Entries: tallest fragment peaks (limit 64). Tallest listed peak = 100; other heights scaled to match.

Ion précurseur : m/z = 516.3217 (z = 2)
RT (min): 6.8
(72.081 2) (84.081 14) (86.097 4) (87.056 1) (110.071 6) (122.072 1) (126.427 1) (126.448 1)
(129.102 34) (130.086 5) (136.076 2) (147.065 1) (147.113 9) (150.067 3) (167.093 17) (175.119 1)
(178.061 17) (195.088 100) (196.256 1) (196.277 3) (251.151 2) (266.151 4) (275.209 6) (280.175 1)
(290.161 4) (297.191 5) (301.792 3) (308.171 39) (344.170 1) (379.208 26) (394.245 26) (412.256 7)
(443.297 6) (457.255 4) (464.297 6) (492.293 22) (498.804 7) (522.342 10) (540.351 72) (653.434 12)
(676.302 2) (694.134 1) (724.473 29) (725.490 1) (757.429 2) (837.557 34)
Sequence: GHLALPPAKK (99%)
PTMs: none
Calculated monoisotopic mass: 1030.6287 Da
Mass error: +0.1 ppm
Bond coverage: 7 of 9
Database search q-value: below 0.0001
Measured neutral mass: 1030.629 Da
Interpreted peaks:
- 195.088: b2+
- 540.351: y5+
- 308.171: b3+
- 837.557: y8+
- 129.102: y1-H2O+
- 724.473: y7+
- 394.245: int PPAK
- 379.208: b4+
- 492.293: b5+
- 167.093: a2+
- 84.081: immonium K-NH3
- 653.434: y6+
- 147.113: y1+
- 464.297: a5+
- 110.071: immonium H
- 443.297: y4+
- 275.209: y2+
- 130.086: y1-NH3+
- 297.191: int PAK
- 266.151: int PPA
- 290.161: b3-H2O+
- 86.097: immonium L/I
- 757.429: b8+
- 251.151: int HL
- 280.175: a3+

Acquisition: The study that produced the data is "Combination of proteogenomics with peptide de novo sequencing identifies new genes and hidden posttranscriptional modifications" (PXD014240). The sample under study is from Sordaria macrospora. Cleavage enzyme: trypsin.